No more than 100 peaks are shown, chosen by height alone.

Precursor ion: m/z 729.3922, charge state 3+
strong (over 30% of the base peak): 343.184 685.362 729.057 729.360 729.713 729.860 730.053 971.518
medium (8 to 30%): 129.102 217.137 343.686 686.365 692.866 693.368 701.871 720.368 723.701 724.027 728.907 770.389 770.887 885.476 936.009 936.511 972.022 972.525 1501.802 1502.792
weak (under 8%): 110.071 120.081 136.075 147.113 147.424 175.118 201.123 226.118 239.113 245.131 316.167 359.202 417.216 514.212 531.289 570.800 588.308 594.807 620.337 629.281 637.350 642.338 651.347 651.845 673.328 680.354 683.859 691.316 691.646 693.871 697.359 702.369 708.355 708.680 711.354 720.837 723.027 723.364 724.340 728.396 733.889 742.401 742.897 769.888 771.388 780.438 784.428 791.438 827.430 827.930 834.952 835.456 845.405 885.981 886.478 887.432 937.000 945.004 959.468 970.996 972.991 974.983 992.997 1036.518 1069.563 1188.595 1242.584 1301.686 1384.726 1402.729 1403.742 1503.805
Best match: MLATTSPRTTAGLTVPGATPSR
How sure: very high, 99%
Mods: none
Formula: C92H160N28O31S
Share of listed intensity explained: 45%
Order not shown by the fragments: M1-L2, P7-G12, A18-T19, P20-S21
What each peak is:
m/z 175.118: y1+ +R
m/z 359.202: y3+ +PS
m/z 531.289: y5+ +AT
m/z 588.308: y6+ +G
m/z 685.362: y7+ +P
m/z 343.184: y7++
m/z 784.428: y8+ +V
m/z 885.476: y9+ +T
m/z 791.438: y16++
m/z 834.952: y17++ +S
m/z 936.009: y19++ +TT
m/z 971.518: y20++ +A
m/z 245.131: b2+ +ML
m/z 316.167: b3+ +A
m/z 417.216: b4+ +T
m/z 1188.595: b12+
m/z 594.807: b12++
m/z 1301.686: b13+ +L
m/z 651.347: b13++
m/z 1402.729: b14+ +T
m/z 701.871: b14++
m/z 1501.802: b15+ +V
m/z 642.338: b13-H2O++
m/z 1384.726: b14-H2O+
m/z 692.866: b14-H2O++
m/z 742.401: b15-H2O++
m/z 217.137: a2+
m/z 201.123: int(TV)
m/z 226.118: int(PGA)
m/z 343.686: y7++ iso1
m/z 651.845: b13++ iso1
m/z 686.365: y7+ iso1
m/z 693.368: b14-H2O++ iso1
m/z 693.871: b14-H2O++ iso2
m/z 702.369: b14++ iso1
m/z 742.897: b15-H2O++ iso1
m/z 886.478: y9+ iso1
m/z 936.511: y19++ iso1
m/z 972.022: y20++ iso1
m/z 972.525: y20++ iso2
m/z 1403.742: b14+ iso1
m/z 1502.792: b15+ iso1
m/z 1503.805: b15+ iso2

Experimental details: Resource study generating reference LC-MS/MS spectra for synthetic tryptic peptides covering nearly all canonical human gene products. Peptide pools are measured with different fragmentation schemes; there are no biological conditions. Recorded for this sample: run type: standard. Ion dissociation was performed by HCD. The peptides are synthetic standards.